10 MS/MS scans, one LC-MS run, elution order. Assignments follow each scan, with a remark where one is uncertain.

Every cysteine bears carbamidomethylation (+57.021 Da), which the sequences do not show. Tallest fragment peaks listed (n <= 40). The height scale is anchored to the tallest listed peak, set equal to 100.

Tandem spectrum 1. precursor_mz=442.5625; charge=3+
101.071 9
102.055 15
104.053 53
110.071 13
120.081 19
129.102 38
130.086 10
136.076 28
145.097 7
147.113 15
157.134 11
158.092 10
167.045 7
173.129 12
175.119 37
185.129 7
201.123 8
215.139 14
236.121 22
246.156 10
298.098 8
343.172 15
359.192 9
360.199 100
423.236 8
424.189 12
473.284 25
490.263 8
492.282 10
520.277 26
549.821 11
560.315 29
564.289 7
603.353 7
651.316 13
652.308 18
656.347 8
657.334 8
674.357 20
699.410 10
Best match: KYDLMNSINAR isolated at M+1
Confidence: secure, 99%
Cleavages seen: 7 of 10
Organism: Nematostella vectensis
Explained peaks: 175.119 = y1 +R, 246.156 = y2 +A, 360.199 = y3 +N, 473.284 = y4 +I, 560.315 = y5 +S, 674.357 = y6 +N, 520.277 = b4, 651.316 = b5 +M, 158.092 = y1-NH3, 343.172 = y3-NH3, 656.347 = y6-H2O, 657.334 = y6-NH3, 492.282 = a4, 173.129 = int SI-CO, 201.123 = int SI, 104.053 = imm. M, 136.076 = imm. Y

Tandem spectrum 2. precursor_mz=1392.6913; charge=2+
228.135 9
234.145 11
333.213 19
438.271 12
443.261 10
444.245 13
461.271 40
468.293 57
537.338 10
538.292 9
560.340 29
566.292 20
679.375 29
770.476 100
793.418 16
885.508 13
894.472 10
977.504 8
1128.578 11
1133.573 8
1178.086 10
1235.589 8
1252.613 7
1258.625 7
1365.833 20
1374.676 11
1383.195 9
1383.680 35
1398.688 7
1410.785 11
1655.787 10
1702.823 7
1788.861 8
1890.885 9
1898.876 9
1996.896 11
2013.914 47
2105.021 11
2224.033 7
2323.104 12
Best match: SIIDHLNTTSSTQQENEDPIVQVSK isolated at M+1
Confidence: secure, 99%
Cleavages seen: 15 of 24
Organism: Nematostella vectensis
Explained peaks: 234.145 = y2 +SK, 333.213 = y3 +V, 461.271 = y4 +Q, 560.340 = y5 +V, 770.476 = y7 +PI, 885.508 = y8 +D, 1128.578 = y10 +NE, 1788.861 = y16, 1178.086 = y21 2+, 1235.589 = y22 2+ +D, 566.292 = b5, 679.375 = b6 +L, 793.418 = b7 +N, 894.472 = b8 +T, 1398.688 = b13, 1655.787 = b15 +QE, 1898.876 = b17 +NE, 2013.914 = b18 +D, 2224.033 = b20 +PI, 2323.104 = b21 +V, 443.261 = y4-H2O, 444.245 = y4-NH3, 977.504 = b9-H2O, 1252.613 = b12-H2O, 1383.195 = parent-H2O 2+, 1383.680 = parent-NH3 2+, 228.135 = int LN, 438.271 = int PIVQ, 537.338 = int PIVQV

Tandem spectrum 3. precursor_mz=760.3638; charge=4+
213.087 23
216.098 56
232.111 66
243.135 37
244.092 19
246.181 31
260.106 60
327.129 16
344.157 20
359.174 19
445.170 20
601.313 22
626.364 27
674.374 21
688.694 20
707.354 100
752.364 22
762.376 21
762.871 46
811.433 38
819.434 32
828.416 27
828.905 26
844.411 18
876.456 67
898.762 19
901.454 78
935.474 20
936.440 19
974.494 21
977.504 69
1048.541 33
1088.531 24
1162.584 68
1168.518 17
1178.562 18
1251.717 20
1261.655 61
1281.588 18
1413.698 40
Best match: TNQYYLHQFSVDQPDLNYHEEAVVK isolated at M+1
Confidence: secure, 98%
Cleavages seen: 12 of 24
Organism: Nematostella vectensis
Explained peaks: 246.181 = y2 +VK, 674.374 = y6, 811.433 = y7 +H, 974.494 = y8 +Y, 1088.531 = y9 +N, 601.313 = y10 2+ +L, 1413.698 = y12 +PD, 707.354 = y12 2+, 828.905 = y14 2+ +DQ, 752.364 = y19 3+, 844.411 = y21 3+ +YL, 898.762 = y22 3+ +Y, 216.098 = b2 +TN, 344.157 = b3 +Q, 762.376 = y13-H2O 2+, 762.871 = y13-NH3 2+, 327.129 = b3-NH3

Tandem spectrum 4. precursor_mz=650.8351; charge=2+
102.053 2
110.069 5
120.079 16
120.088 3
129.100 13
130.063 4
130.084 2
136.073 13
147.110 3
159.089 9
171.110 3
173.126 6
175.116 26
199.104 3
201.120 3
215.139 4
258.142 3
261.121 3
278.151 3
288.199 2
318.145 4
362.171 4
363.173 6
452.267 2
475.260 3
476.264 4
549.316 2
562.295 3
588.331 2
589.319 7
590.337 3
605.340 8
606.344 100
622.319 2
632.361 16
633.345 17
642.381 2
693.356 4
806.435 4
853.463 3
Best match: ASTSFIAFNVDK isolated at M+1
Confidence: favoured, 80%
Explained peaks: 475.260 = y4, 622.319 = y5 +F, 693.356 = y6 +A, 806.435 = y7 +I, 130.084 = y1-NH3, 562.295 = y10-H2O 2+, 120.079 = imm. F

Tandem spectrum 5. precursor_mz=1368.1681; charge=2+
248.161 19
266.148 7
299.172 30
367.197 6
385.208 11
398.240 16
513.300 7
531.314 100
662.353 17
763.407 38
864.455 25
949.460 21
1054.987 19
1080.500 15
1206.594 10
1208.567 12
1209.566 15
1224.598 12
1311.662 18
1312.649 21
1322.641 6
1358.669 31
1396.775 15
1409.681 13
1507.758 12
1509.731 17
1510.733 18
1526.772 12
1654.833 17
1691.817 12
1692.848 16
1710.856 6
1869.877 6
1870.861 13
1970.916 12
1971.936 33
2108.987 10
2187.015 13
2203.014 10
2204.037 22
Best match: GLQVVEHTCSITSLQMGETMPSVTK isolated at M+2
Confidence: probable, 95%
Cleavages seen: 12 of 24
Organism: Nematostella vectensis
Explained peaks: 248.161 = y2 +TK, 531.314 = y5 +PSV, 662.353 = y6 +M, 949.460 = y9 +GET, 1080.500 = y10 +M, 1208.567 = y11 +Q, 1509.731 = y14 +TSL, 1869.877 = y17 +CSI, 299.172 = b3 +GLQ, 398.240 = b4 +V, 763.407 = b7 +VEH, 864.455 = b8 +T, 1224.598 = b11 +CSI, 1970.916 = b18, 2203.014 = b20 +TM, 513.300 = y5-H2O, 1691.817 = y16-H2O, 1209.566 = y22-NH3 2+, 1206.594 = b11-H2O, 1507.758 = b14-H2O, 1358.669 = parent-NH3 2+, 385.208 = int PSVT, 1510.733 = y14 isotope

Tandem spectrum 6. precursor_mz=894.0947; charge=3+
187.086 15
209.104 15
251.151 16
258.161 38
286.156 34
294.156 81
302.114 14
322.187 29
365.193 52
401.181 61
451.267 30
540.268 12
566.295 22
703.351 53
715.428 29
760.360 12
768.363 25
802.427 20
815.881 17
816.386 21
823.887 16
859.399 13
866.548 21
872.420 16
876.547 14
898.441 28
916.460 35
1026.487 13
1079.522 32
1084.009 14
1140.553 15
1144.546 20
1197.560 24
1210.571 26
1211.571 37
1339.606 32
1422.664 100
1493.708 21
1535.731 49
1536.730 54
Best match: VWDLNMEKQPVEMYNVHDYLR isolated at M+1
Confidence: secure, 98%
Cleavages seen: 12 of 20
Organism: Nematostella vectensis
Explained peaks: 451.267 = y3 +YLR, 566.295 = y4 +D, 703.351 = y5 +H, 802.427 = y6 +V, 916.460 = y7 +N, 1079.522 = y8 +Y, 540.268 = y8 2+, 1210.571 = y9 +M, 1339.606 = y10 +E, 1535.731 = y12 +PV, 768.363 = y12 2+, 1026.487 = y16 2+, 1197.560 = y19 2+ +DLN, 286.156 = b2 +VW, 401.181 = b3 +D, 1144.546 = b9, 898.441 = y7-H2O, 823.887 = y13-NH3 2+, 258.161 = a2, 302.114 = int WD, 1211.571 = y9 isotope, 1536.730 = y12 isotope

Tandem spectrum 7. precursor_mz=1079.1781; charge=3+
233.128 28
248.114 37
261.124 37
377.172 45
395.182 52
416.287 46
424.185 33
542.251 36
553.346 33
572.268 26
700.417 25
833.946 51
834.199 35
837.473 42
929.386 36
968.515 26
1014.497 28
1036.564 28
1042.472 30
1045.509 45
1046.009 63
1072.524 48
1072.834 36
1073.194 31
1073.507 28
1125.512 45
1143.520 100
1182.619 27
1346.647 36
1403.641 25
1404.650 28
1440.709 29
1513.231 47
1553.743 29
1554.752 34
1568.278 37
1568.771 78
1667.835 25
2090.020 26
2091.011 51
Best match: HAWFGGGTDLTPYYLNEQ[Deamidated]DVMHFHGVLK isolated at M+2
Confidence: uncertain, 50%
Other candidates: HAWFGGGTDLTPYYLN[Deamidated]EQDVMHFHGVLK isolated at M+2 [uncertain, 40%]
Organism: Nematostella vectensis
Explained peaks, taking the likeliest candidate: 416.287 = y4, 553.346 = y5 +H, 700.417 = y6 +F, 837.473 = y7 +H, 968.515 = y8 +M, 1182.619 = y10 +DV, 1440.709 = y12 +EQ[Deamidated], 1554.752 = y13 +N, 1667.835 = y14 +L, 2091.011 = y17 +PYY, 1046.009 = y17 2+, 1346.647 = y24 2+, 1513.231 = y26 2+ +WF, 395.182 = b3 +HAW, 542.251 = b4 +F, 929.386 = b9, 1042.472 = b10 +L, 1143.520 = b11 +T, 572.268 = b11 2+, 1403.641 = b13 +PY, 377.172 = b3-H2O, 1125.512 = b11-H2O, 1072.524 = parent-H2O 3+, 1072.834 = parent-NH3 3+, 233.128 = int PY-CO, 261.124 = int PY, 424.185 = int PYY, 1404.650 = b13 isotope

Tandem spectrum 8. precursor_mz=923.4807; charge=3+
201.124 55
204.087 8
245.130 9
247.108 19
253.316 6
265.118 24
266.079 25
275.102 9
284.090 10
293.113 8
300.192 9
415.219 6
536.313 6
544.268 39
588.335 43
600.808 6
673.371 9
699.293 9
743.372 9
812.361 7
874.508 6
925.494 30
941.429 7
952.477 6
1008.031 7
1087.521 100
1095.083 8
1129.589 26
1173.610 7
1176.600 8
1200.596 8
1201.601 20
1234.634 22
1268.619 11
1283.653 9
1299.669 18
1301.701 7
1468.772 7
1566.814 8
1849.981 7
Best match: SLVDYDLGGPLHSLVIPGEMHFLEK isolated at M+2
Confidence: probable, 90%
Cleavages seen: 9 of 24
Organism: Nematostella vectensis
Explained peaks: 536.313 = y4, 673.371 = y5 +H, 1087.521 = y9, 544.268 = y9 2+, 1200.596 = y10 +I, 600.808 = y10 2+, 1299.669 = y11 +V, 1095.083 = y20 2+, 1176.600 = y21 2+ +Y, 1283.653 = y23 2+ +VD, 201.124 = b2 +SL, 300.192 = b3 +V, 415.219 = b4 +D, 1566.814 = b15, 699.293 = int PGEMHF, 1201.601 = y10 isotope

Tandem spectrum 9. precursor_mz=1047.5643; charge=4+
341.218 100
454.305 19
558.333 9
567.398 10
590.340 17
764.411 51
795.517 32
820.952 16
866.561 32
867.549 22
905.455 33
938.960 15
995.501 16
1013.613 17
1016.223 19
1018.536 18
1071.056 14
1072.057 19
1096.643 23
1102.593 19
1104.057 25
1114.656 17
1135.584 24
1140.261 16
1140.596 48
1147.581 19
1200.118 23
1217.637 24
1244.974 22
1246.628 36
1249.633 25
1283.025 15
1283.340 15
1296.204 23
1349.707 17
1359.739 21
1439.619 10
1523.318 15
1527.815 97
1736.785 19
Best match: LNIISNLDCVNQVIGVHQLSQSLLPAIVELAEDTKWR isolated at M+1
Confidence: uncertain, 50%
Other candidates: LNIISNLDCVNQVIGVHQ[Deamidated]LSQSLLPAIVELAEDTKWR [outside chance, 15%]; LNIISNLDCVNQVIGVHQLSQ[Deamidated]SLLPAIVELAEDTKWR [outside chance, 10%]
Explained peaks, taking the likeliest candidate: 590.340 = y4, 905.455 = y7 +AED, 1018.536 = y8 +L, 1147.581 = y9 +E, 1246.628 = y10 +V, 1359.739 = y11 +I, 1527.815 = y13 +PA, 764.411 = y13 2+, 820.952 = y14 2+ +L, 1217.637 = y21 2+, 1140.261 = y30 3+, 1244.974 = y33 3+ +SNL, 341.218 = b3 +LNI, 454.305 = b4 +I, 1140.596 = y20-NH3 2+

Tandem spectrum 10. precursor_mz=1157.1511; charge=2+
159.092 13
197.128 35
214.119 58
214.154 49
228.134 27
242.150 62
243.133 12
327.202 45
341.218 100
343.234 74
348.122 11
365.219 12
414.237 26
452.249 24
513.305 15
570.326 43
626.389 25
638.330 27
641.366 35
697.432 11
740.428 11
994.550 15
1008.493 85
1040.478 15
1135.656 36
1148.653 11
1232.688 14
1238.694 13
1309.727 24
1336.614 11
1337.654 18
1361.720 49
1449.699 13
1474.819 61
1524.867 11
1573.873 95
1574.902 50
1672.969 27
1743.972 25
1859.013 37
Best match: [Carbamyl]-GIIKDAVVIEQEFLTSALPVK
Confidence: probable, 90%
Error: -5.0 ppm
Cleavages seen: 10 of 20
Explained peaks: 343.234 = y3 +PVK, 1232.688 = y11, 1361.720 = y12 +E, 1474.819 = y13 +I, 1573.873 = y14 +V, 1672.969 = y15 +V, 1743.972 = y16 +A, 1859.013 = y17 +D, 214.119 = b2 +[Carbamyl]-GI, 327.202 = b3 +I, 570.326 = b5 +KD, 641.366 = b6 +A, 740.428 = b7 +V, 697.432 = y7-H2O, 1148.653 = parent-NH3 2+, 197.128 = int PV, 243.133 = int IE, 414.237 = int KDAV

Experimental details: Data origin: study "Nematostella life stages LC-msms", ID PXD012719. Organism(s): Nematostella vectensis. Cleaved with trypsin. For these measurements the instrument was Q Exactive and fragmentation was done by HCD.